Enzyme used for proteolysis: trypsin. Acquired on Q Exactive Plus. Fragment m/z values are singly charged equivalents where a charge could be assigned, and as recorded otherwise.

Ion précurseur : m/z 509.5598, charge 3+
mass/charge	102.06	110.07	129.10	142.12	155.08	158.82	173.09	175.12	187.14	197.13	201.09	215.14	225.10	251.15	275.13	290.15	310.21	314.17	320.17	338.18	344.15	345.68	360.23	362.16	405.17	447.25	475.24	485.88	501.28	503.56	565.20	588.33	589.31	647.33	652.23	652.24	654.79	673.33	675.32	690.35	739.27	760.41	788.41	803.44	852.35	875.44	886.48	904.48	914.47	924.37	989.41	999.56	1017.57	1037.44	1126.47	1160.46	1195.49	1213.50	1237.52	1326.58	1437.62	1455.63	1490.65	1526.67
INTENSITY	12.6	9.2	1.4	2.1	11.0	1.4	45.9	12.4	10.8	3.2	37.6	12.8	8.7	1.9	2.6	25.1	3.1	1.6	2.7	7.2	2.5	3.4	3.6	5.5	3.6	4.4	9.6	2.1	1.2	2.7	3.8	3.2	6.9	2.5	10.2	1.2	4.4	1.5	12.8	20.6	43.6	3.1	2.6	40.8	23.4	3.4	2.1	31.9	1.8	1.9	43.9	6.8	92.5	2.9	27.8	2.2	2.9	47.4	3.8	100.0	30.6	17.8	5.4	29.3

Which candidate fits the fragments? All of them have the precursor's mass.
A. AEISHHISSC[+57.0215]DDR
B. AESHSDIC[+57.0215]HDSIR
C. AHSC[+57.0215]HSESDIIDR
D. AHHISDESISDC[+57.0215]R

Answer A: AEISHHISSC[+57.0215]DDR.

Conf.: very high
Annotation:
175.12  y1
290.15  y2
405.17  y3
565.20  y4
652.23  y5
739.27  y6
852.35  y7
989.41  y8
1126.47  y9
1213.50  y10
1326.58  y11
1455.63  y12
485.88  y12(3+)
201.09  b2
314.17  b3
675.32  b6
788.41  b7
875.44  b8
1237.52  b11
1195.49  y10-H2O
654.79  y11-H2O(2+)
1437.62  y12-H2O
173.09  a2
647.33  a6
760.41  a7
503.56  prec-H2O(3+)
1526.67  prec
225.10  SH internal
251.15  HI internal
275.13  HH internal
320.17  ISH-H2O internal
338.18  ISH internal
344.15  SHH-H2O internal
362.16  SHH internal
475.24  ISHH internal
102.06  imm. E
110.07  imm. H